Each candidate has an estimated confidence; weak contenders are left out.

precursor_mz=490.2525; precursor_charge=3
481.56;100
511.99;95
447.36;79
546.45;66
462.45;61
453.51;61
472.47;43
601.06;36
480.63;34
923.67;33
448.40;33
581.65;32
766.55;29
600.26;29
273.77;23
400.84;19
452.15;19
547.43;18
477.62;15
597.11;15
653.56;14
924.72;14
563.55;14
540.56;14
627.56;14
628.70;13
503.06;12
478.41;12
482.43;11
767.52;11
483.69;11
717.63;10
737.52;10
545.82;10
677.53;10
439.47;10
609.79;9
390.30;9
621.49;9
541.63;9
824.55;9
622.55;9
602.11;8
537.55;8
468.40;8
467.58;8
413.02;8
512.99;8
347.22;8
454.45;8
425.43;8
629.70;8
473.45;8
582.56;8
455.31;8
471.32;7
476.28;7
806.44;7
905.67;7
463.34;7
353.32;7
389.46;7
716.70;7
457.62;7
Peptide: LHEELDSVVGNTR
Reliability: 99%
Calculated monoisotopic mass: 1467.7318 Da | Mass error: +2.7 ppm | Explained intensity: 48% | Bonds covered: 7 of 12 | Neutral mass: 1467.736 Da | Residues the ladder does not order: L1-H2, L5-D6, N11-R13
Annotated peaks:
273.77,y5++
390.30,y3
413.02,b7++
447.36,y4
448.40,y4 M+1
453.51,b8-H2O++
462.45,b8++
480.63,y9++
503.06,b9-H2O++
511.99,b9++
540.56,b10++
546.45,y5
547.43,y5 M+1
609.79,y11++
737.52,b6
806.44,b7-H2O
824.55,b7
905.67,b8-H2O
923.67,b8
924.72,b8 M+1

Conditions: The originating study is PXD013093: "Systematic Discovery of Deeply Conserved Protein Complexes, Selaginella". Origin (species): Selaginella moellendorffii. The sample: run type: fraction series; material: green tissue; extract: native protein extract, size exclusion chromatography; fraction: SEC fraction 20. The protease here was trypsin. Acquisition was done on Orbitrap Fusion Lumos. MS2 resolution: low (0.5 m/z tolerance).